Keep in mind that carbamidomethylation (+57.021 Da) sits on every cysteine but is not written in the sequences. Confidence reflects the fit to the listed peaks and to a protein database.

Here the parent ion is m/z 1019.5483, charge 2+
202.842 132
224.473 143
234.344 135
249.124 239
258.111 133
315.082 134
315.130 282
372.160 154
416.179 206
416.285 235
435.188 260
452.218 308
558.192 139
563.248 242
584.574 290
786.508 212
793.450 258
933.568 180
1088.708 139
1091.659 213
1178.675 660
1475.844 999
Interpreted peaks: {"416.285": "y4", "786.508": "y7 +GLK[Lactyl]", "933.568": "y8 +F", "1091.659": "y10 +GT", "1178.675": "y11 +S", "1475.844": "y14 +PSI", "249.124": "b2 +FT", "435.188": "b4 +GE", "563.248": "b5 +Q", "793.450": "y15-H2O^2", "258.111": "EQ internal", "315.130": "GEQ internal", "416.179": "TGEQ internal"}
Top candidate: FTGEQPSISGTFGLK[Lactyl]GLVK, uncertain, 40%
Precursor neutral mass: 2037.082 Da

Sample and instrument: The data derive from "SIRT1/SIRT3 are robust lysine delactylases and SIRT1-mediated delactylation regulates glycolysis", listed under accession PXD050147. Taxon: Homo sapiens. Conditions of this sample: strain: HepG2; material: cells; health: hepatoblastoma; genotype: wild type; extract: lysine lactylation peptide enrichment (pan anti-Kla). The digest was prepared with trypsin. MS2 spectra: HCD, acquired on Q Exactive HF.